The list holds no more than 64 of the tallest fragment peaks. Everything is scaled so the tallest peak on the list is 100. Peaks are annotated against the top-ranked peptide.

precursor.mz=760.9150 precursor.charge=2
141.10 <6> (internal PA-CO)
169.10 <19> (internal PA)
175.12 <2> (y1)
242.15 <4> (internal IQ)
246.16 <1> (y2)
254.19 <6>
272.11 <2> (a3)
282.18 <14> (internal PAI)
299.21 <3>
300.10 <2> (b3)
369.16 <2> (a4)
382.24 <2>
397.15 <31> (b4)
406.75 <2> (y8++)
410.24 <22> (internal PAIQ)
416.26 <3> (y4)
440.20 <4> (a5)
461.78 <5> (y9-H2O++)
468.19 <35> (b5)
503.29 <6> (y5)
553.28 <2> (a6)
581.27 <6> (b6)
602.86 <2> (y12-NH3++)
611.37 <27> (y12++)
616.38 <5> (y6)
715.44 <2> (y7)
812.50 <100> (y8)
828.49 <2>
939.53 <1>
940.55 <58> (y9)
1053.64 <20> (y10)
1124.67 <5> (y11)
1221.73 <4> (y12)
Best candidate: C(pyrocam)GVPAIQPVLSGLAR (0.70)
Measured neutral mass: 1519.815 Da

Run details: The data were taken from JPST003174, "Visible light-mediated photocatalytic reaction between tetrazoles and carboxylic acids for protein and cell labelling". The digest was prepared with trypsin. The method of fragmentation was HCD.